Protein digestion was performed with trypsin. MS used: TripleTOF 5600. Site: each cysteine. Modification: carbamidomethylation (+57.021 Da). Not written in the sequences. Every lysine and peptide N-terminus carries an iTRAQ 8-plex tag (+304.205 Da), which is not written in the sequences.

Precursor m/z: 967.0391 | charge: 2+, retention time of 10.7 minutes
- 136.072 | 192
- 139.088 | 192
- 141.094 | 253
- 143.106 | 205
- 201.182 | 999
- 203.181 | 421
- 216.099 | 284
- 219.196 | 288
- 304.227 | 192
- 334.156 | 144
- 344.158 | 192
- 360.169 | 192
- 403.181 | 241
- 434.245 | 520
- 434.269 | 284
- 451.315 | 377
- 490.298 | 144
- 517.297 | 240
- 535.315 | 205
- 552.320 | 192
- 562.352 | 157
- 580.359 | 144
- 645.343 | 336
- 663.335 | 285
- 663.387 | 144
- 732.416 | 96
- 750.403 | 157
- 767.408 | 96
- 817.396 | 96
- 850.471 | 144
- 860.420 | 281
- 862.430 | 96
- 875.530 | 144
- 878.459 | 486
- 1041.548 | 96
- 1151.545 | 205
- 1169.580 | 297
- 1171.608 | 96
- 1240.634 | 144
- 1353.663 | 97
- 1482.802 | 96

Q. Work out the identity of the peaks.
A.
451.315: y1
580.359: y2
535.315: b2
750.403: b4
878.459: b5
1169.580: b7
1240.634: b8
562.352: y2-H2O
875.530: y5-NH3
1482.802: y10-NH3
517.297: b2-H2O
645.343: b3-H2O
1151.545: b7-H2O
344.158: internal QSQ

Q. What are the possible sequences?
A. ETQSQYQALEK - confident

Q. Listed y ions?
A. y1 and y2.

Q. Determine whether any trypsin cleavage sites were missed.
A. It has none.

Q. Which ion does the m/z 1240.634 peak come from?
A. m/z 1240.634 is identified as b8, representing the first 8 residues (ETQSQYQA), charge 1+.

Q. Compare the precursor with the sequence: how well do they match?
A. Against the calculated m/z of 967.0280, the error is +11.5 ppm.